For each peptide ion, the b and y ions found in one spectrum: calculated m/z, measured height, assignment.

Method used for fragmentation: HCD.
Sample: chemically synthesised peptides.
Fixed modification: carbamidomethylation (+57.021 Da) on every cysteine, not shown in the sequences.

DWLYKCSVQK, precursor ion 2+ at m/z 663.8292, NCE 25
147.113 30 y(1)
275.171 22 y(2)
302.114 83 b(2)
374.240 3 y(3)
415.198 54 b(3)
456.734 5 y(7)²⁺
461.272 9 y(4)
513.276 52 y(8)²⁺
578.261 13 b(4)
606.316 100 y(9)²⁺
621.302 32 y(5)
749.397 44 y(6)
866.387 11 b(6)
912.461 98 y(7)
953.419 10 b(7)
1025.545 41 y(8)
1052.487 19 b(8)
1180.546 20 b(9)

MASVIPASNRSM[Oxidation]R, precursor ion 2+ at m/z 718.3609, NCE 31
175.119 53 y(1)
203.085 27 b(2)
290.117 60 b(3)
389.185 100 b(4)
409.186 6 y(3)
467.730 59 y(8)²⁺
502.269 22 b(5)
524.272 19 y(9)²⁺
573.806 6 y(10)²⁺
617.322 19 y(11)²⁺
652.841 6 y(12)²⁺
679.330 9 y(5)
837.400 4 y(7)
934.452 91 y(8)
1027.535 6 b(10)
1047.536 14 y(9)
1114.567 4 b(11)
1233.637 5 y(11)
1261.603 13 b(12)

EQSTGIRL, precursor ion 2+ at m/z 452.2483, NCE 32
132.102 4 y(1)
258.108 5 b(2)
288.203 18 y(2)
401.287 9 y(3)
458.309 58 y(4)
559.356 30 y(5)
646.388 100 y(6)
774.447 2 y(7)

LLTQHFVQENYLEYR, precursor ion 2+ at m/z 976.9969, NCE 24
175.119 27 y(1)
227.175 20 b(2)
338.182 65 y(2)
467.225 16 y(3)
580.309 23 y(4)
593.341 86 b(5)
740.409 66 b(6)
743.372 18 y(5)
749.360 78 y(11)²⁺
813.389 22 y(12)²⁺
839.477 63 b(7)
857.415 30 y(6)
863.913 92 y(13)²⁺
967.536 24 b(8)
986.458 45 y(7)
1096.579 26 b(9)
1114.516 91 y(8)
1213.585 92 y(9)
1360.653 100 y(10)
1486.769 14 b(12)
1497.712 31 y(11)
1615.812 21 b(13)
1778.875 13 b(14)

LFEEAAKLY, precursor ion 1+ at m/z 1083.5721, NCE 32
182.081 2 y(1)
261.160 100 b(2)
295.165 17 y(2)
390.202 75 b(3)
423.260 84 y(3)
494.297 30 y(4)
519.245 63 b(4)
565.334 14 y(5)
590.282 64 b(5)
661.319 47 b(6)
694.377 5 y(6)
789.414 23 b(7)
823.420 4 y(7)
902.498 93 b(8)
970.488 2 y(8)

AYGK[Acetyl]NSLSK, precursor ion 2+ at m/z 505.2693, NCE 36
147.113 20 y(1)
234.145 37 y(2)
235.108 16 b(2)
292.129 4 b(3)
347.229 13 y(3)
359.708 3 y(6)²⁺
434.261 18 y(4)
462.235 3 b(4)
469.751 7 y(8)²⁺
548.304 33 y(5)
718.409 12 y(6)
775.431 100 y(7)
938.494 5 y(8)

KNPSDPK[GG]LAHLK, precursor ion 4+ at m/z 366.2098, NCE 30
147.113 54 y(1)
199.132 16 y(3)²⁺
214.119 5 b(4)²⁺
243.145 46 b(2)
260.197 44 y(2)
291.192 13 y(5)²⁺
307.527 48 y(7)³⁺
340.198 34 b(3)
397.256 33 y(3)
412.261 16 y(6)²⁺
427.230 15 b(4)
460.787 100 y(7)²⁺
468.293 44 y(4)
542.257 72 b(5)
581.377 64 y(5)
823.515 10 y(6)
920.568 11 y(7)

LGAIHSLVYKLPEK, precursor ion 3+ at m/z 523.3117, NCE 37
147.113 21 y(1)
171.113 24 b(2)
242.150 16 b(3)
276.155 9 y(2)
290.166 4 b(6)²⁺
373.208 100 y(3)
389.229 4 y(6)²⁺
486.292 28 y(4)
492.293 5 b(5)
538.821 2 y(9)²⁺
579.325 18 b(6)
607.351 27 y(10)²⁺
614.387 11 y(5)
663.893 4 y(11)²⁺
692.409 7 b(7)
699.411 1 y(12)²⁺
727.922 21 y(13)²⁺
777.451 22 y(6)
791.477 9 b(8)
876.519 12 y(7)
954.541 5 b(9)
989.603 9 y(8)
1076.635 21 y(9)
1082.636 8 b(10)
1213.694 3 y(10)

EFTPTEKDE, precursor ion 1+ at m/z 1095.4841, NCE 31
277.118 6 b(2)
378.166 9 b(3)
391.182 36 y(3)
520.225 15 y(4)
621.273 6 y(5)
718.325 100 y(6)
819.373 19 y(7)
948.431 10 b(8)
966.441 6 y(8)

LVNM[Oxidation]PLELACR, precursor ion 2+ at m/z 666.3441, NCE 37
175.119 8 y(1)
213.160 14 b(2)
327.203 22 b(3)
335.150 3 y(2)
406.187 8 y(3)
429.729 4 y(7)²⁺
474.238 2 b(4)
503.246 1 y(8)²⁺
519.271 18 y(4)
648.313 16 y(5)
761.397 11 y(6)
858.450 100 y(7)
1005.486 2 y(8)
1119.529 3 y(9)

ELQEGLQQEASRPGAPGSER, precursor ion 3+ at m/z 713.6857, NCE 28
175.119 3 y(1)
243.134 7 b(2)
371.193 7 b(3)
385.693 4 y(8)²⁺
463.744 8 y(9)²⁺
500.235 3 b(4)
507.260 16 y(10)²⁺
542.778 16 y(11)²⁺
545.268 5 y(5)
670.341 1 b(6)
671.329 41 y(13)²⁺
685.339 4 b(12)²⁺
735.358 55 y(14)²⁺
770.379 19 y(8)
791.900 20 y(15)²⁺
820.411 100 y(16)²⁺
884.932 81 y(17)²⁺
948.962 38 y(18)²⁺

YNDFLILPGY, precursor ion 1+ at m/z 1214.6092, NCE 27
336.155 50 y(3)
393.140 18 b(3)
449.239 46 y(4)
653.293 68 b(5)
766.377 100 b(6)
879.461 69 b(7)

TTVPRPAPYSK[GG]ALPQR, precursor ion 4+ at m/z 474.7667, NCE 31
175.119 6 y(1)
200.619 11 y(3)²⁺
203.103 22 b(2)
257.161 2 y(4)²⁺
303.178 4 y(2)
400.230 100 y(3)
410.737 2 b(8)²⁺
413.748 3 y(6)²⁺
457.264 6 y(7)²⁺
513.314 31 y(4)
532.299 8 y(13)³⁺
555.325 1 b(5)
565.321 4 y(14)³⁺
584.352 53 y(5)
587.322 4 y(9)²⁺
671.367 2 y(11)²⁺
723.415 9 b(7)
797.944 24 y(13)²⁺
826.489 3 y(6)
913.521 6 y(7)
983.531 3 b(9)
1070.563 1 b(10)

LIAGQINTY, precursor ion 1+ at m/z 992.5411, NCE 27
227.175 23 b(2)
283.129 8 y(2)
298.213 11 b(3)
355.234 8 b(4)
397.172 8 y(3)
483.293 100 b(5)
510.256 7 y(4)
596.377 48 b(6)
638.314 4 y(5)
695.336 5 y(6)
710.420 17 b(7)
766.373 13 y(7)
811.467 18 b(8)
879.457 2 y(8)